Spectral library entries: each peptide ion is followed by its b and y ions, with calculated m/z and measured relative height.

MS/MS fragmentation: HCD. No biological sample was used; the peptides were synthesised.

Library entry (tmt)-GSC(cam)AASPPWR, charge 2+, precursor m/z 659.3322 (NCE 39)
175.119 100 y1
287.192 23 b1
361.198 4 y2
374.224 17 b2
458.251 11 y3
516.240 1 y9^2
534.254 30 b3
555.304 51 y4
605.291 51 b4
642.336 14 y5
676.329 64 b5
713.373 10 y6
763.361 85 b6
784.410 9 y7
860.413 2 b7
944.441 7 y8
1031.473 8 y9
1143.545 9 b9

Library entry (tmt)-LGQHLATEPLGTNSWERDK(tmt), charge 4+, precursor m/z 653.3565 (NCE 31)
333.200 67 b4^2
376.276 12 y1
389.742 38 b5^2
400.276 1 b2
425.261 35 b6^2
475.785 8 b7^2
491.303 1 y2
511.274 11 y11^3
528.334 29 b3
540.306 19 b8^2
588.832 2 b9^2
632.828 2 y8^2
645.374 6 b10^2
649.344 28 y15^3
661.339 18 y9^2
665.393 27 b4
717.881 9 y10^2
766.407 100 y11^2
778.477 5 b5
830.928 14 y12^2
849.514 2 b6
881.452 33 y13^2
916.971 46 y14^2
917.986 39 b15^2
973.513 6 y15^2
1079.605 7 b8
1163.601 2 y7

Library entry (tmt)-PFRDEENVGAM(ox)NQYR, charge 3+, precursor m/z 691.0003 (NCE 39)
175.119 98 y1
315.700 14 b3^2
338.182 20 y2
373.213 53 b4^2
437.735 31 b5^2
466.241 12 y3
474.291 20 b2
502.256 43 b6^2
559.277 100 b7^2
580.284 33 y4
608.812 25 b8^2
637.322 82 b9^2
672.841 73 b10^2
727.319 4 y5
745.419 8 b4
746.359 8 b11^2
855.378 14 y7
1003.505 6 b6
1117.548 16 b7

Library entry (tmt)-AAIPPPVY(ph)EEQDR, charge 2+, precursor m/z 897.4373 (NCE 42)
175.119 18 y1
290.146 2 y2
301.207 46 b1
372.244 100 b2
418.204 6 y3
485.328 32 b3
547.247 5 y4
558.224 5 y8^2
582.381 1 b4
606.750 3 y9^2
676.290 2 y5
919.319 3 y6
1018.388 2 y7
1115.441 7 y8
1309.546 7 y10

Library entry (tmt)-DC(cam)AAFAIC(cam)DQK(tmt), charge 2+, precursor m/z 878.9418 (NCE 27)
345.197 25 b1
376.276 19 y1
504.334 100 y2
505.228 13 b2
576.265 21 b3
619.361 7 y3
647.302 30 b4
779.392 31 y4
794.370 28 b5
865.408 33 b6
892.476 24 y5
963.513 22 y6
978.492 23 b7
1110.582 16 y7
1138.522 5 b8
1181.619 9 y8
1252.656 6 y9
1253.549 37 b9
1381.608 3 b10
1412.686 9 y10

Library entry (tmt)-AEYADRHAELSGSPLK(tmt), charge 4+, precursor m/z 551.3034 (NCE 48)
293.710 14 y3^2
301.207 8 b1
358.184 3 b7^3
376.276 100 y1
424.877 3 b9^3
430.250 17 b2
468.243 19 b6^2
489.360 64 y2
536.772 17 b7^2
572.291 11 b8^2
586.413 27 y3
593.313 8 b3
634.364 2 y10^2
636.812 24 b9^2
664.350 4 b4
693.354 3 b10^2
730.466 1 y5
736.870 2 b11^2
765.381 3 b12^2
779.377 12 b5
935.478 2 b6

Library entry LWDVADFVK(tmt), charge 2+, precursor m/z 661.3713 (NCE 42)
300.171 13 b2
376.276 100 y1
415.198 21 b3
475.344 62 y2
622.413 22 y3
737.440 13 y4
808.477 13 y5
907.545 5 y6
1022.572 4 y7

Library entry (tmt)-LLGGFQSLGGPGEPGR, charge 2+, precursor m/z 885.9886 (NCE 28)
175.119 7 y1
329.193 100 y3
343.254 55 b1
456.338 45 b2
513.360 14 b3
570.381 4 b4
612.310 12 y6
669.331 6 y7
717.450 10 b5
726.353 18 y8
839.437 8 y9
845.508 13 b6
926.469 12 y10
932.540 8 b7
1045.624 14 b8
1054.528 10 y11
1102.646 10 b9
1159.667 16 b10
1258.617 12 y13
1315.639 35 y14
1428.723 30 y15
1442.784 49 b13